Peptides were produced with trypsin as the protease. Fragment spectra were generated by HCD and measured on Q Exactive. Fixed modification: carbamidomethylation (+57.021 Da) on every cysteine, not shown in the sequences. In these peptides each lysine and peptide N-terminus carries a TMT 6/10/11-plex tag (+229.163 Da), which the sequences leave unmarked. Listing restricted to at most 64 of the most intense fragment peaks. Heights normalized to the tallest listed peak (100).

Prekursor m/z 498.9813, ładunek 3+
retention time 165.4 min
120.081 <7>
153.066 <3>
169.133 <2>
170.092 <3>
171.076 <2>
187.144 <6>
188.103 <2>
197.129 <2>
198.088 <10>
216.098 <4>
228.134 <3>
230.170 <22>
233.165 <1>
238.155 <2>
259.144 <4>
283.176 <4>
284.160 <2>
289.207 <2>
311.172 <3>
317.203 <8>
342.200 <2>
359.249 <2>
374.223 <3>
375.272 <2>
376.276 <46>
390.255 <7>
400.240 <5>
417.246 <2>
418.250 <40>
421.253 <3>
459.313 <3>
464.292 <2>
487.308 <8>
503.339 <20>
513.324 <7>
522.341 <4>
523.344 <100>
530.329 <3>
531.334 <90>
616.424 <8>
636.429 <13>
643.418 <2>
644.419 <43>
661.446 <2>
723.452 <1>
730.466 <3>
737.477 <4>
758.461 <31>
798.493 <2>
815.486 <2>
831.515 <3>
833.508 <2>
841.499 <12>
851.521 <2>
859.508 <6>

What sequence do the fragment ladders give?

With a charge of 3+, the precursor at m/z 498.9813 amounts to 1493.922 Da as a neutral molecule.

y series, reading in from the C-terminus, initial value water plus a proton (19.018):
y1 376.276: +357.258 = K(+229.16)
y2 523.344: +147.068 = F
y3 636.429: +113.085 = L/I
y4 737.477: +101.048 = T
y5 851.521: +114.044 = N
From the end of the y ladder to the whole peptide (MH+): 643.41 = a stretch of undetermined residues

b ladder (N-terminus first), start = proton (1.007):
b1 317.203: +316.196 = S with the terminal +229.16
b2 418.250: +101.047 = T
b3 531.334: +113.084 = L/I
b4 644.419: +113.085 = L/I
b5 758.461: +114.042 = N
b6 859.508: +101.047 = T
From the end of the b ladder to the whole peptide (MH+, less water): 617.41 = a stretch of undetermined residues

The spectrum is assigned to STLINTLFK, calculated mass 1493.922 Da. Note that the steps do not separate L from I.

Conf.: 99%
Fragment assignments: 120.081 [Imm-F] | 188.103 [internal NT-CO] | 198.088 [internal NT-H2O] | 216.098 [internal NT] | 228.134 [internal IN] | 230.170 [intact tag] | 289.207 [a1] | 317.203 [b1] | 359.249 [y1-NH3] | 376.276 [y1] | 390.255 [a2] | 400.240 [b2-H2O] | 418.250 [b2] | 503.339 [a3] | 513.324 [b3-H2O] | 523.344 [y2] | 531.334 [b3] | 616.424 [a4] | 636.429 [y3] | 644.419 [b4] | 730.466 [a5] | 737.477 [y4] | 758.461 [b5] | 831.515 [a6] | 833.508 [y5-H2O] | 841.499 [b6-H2O] | 851.521 [y5] | 859.508 [b6]